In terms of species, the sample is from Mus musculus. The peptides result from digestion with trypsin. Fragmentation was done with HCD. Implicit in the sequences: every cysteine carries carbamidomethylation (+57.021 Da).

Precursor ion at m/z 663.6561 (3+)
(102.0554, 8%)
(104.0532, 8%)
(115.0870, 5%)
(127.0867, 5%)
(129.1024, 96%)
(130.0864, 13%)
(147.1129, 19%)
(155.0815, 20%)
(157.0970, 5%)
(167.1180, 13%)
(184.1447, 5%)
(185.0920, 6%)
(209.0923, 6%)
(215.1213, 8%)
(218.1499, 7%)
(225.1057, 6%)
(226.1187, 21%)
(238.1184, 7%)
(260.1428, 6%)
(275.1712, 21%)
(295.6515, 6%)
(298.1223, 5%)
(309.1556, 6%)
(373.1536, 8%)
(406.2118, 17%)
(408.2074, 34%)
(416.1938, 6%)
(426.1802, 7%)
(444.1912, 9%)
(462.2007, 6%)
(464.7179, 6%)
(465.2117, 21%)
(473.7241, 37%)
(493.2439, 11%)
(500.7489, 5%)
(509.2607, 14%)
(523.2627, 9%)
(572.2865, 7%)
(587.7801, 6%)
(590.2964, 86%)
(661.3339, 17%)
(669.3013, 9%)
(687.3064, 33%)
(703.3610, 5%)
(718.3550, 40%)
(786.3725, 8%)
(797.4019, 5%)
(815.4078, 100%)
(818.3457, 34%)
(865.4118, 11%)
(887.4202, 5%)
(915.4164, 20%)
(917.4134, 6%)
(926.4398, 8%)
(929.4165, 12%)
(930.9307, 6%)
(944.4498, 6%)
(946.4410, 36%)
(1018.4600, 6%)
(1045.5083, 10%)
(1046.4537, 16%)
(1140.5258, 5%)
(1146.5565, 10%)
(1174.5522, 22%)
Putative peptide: KMTARDQDVEPGAPSMGAK
ID confidence: high, 99%
Modifications: none
Formula: C81H137N25O29S2
Theoretical neutral mass: 1987.9455 Da
Precursor mass error: +0.5 ppm
Bond coverage: 14 of 18
Species: Mus musculus
Measured neutral mass: 1987.946 Da
Order taken from the database: T3-D6, Q7-D8
Assignments:
- imm E, 102.0554
- imm M, 104.0532
- int. PG-28, 127.0867
- y1-18, 129.1024
- y1-17, 130.0864
- y1, 147.1129
- int. PG, 155.0815
- int. PS-28, 157.0970
- int. PS, 185.0920
- y2, 218.1499
- int. PGA, 226.1187
- y5-18^2, 238.1184
- b2, 260.1428
- y3, 275.1712
- y6^2, 295.6515
- int. PSMG, 373.1536
- y4, 406.2118
- y9^2, 408.2074
- int. PSMGA, 444.1912
- b8-18^2, 464.7179
- b8-17^2, 465.2117
- b8^2, 473.7241
- y5, 493.2439
- b9^2, 523.2627
- y6-18, 572.2865
- b10^2, 587.7801
- y6, 590.2964
- y7, 661.3339
- b6, 703.3610
- y8, 718.3550
- y9-18, 797.4019
- y9, 815.4078
- y17^2, 865.4118
- y10-18, 926.4398
- b8-17, 929.4165
- y18^2, 930.9307
- y10, 944.4498
- b8, 946.4410
- b9, 1045.5083
- y12-18, 1140.5258
- a10, 1146.5565
- b10, 1174.5522